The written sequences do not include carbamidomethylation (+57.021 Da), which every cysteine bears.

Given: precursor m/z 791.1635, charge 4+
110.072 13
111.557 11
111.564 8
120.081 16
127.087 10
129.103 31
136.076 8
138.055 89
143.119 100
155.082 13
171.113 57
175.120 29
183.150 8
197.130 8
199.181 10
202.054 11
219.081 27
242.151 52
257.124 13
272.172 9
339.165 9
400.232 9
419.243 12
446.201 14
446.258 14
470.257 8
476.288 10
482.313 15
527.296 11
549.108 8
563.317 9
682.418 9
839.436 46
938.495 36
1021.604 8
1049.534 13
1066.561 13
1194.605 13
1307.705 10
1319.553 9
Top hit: AVAM[Oxidation]SSGDVPGARGAVEGILIQQVFESGGSKK [0.90]
Molecular formula: C135H225N39O46S
Precursor error: +2.0 ppm
Share of listed intensity explained: 60%
Source protein: Autoimmune regulator (AIRE, O43918)
Location: 191-222
Marked peaks:
120.081 imm(F)
127.087 int(PG-28)
129.103 y1-18
143.119 a2
155.082 int(PG)
171.113 b2
197.130 int(VP)
219.081 int(AM[Oxidation])
242.151 b3
257.124 int(QQ)
476.288 y5
563.317 y6
839.436 y8
938.495 y9
1049.534 y10-17
1066.561 y10
1194.605 y11
1307.705 y12

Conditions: Taxon: Homo sapiens. The protein sample was treated with trypsin for digestion. Fragmentation method: HCD.